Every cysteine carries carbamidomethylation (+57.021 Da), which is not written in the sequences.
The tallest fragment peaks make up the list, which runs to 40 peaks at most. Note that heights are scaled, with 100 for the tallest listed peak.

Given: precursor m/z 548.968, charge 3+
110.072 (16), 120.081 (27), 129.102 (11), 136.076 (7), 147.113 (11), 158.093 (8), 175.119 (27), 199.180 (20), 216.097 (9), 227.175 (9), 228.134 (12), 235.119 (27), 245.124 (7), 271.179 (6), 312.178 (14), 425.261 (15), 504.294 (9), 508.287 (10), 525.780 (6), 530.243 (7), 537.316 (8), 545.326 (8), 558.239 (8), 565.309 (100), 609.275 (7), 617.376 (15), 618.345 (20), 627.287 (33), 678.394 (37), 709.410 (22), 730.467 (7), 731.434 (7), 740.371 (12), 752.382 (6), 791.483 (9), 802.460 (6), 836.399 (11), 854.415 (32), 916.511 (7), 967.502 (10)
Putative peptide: HPSSAFLNLIGFVSR
Match confidence: very high
Formula: C76H117N21O20; Theoretical neutral mass: 1643.8784 Da; Cleavages seen: 8 of 14; Species: Homo sapiens; Neutral mass: 1643.882 Da
Peaks accounted for:
110.072 16 imm. H
120.081 27 imm. F
129.102 11 unassigned
136.076 7 unassigned
147.113 11 unassigned
158.093 8 y1-17
175.119 27 y1
199.180 20 LI-28 internal
216.097 9 unassigned
227.175 9 LI internal
228.134 12 LN internal
235.119 27 b2
245.124 7 y2-17
271.179 6 unassigned
312.178 14 unassigned
425.261 15 unassigned
504.294 9 unassigned
508.287 10 y4
525.780 6 unassigned
530.243 7 unassigned
537.316 8 unassigned
545.326 8 unassigned
558.239 8 unassigned
565.309 100 y5
609.275 7 b6-18
617.376 15 unassigned
618.345 20 unassigned
627.287 33 b6
678.394 37 y6
709.410 22 unassigned
730.467 7 unassigned
731.434 7 unassigned
740.371 12 b7
752.382 6 unassigned
791.483 9 y7
802.460 6 unassigned
836.399 11 b8-18
854.415 32 b8
916.511 7 unassigned
967.502 10 b9

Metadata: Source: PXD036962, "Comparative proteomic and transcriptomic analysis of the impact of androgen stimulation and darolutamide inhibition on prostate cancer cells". The biological material was derived from Homo sapiens. Recorded for this sample: strain: VCaP; material: prostate cancer cell line. The protease here was trypsin. Acquired on Q Exactive Plus with HCD.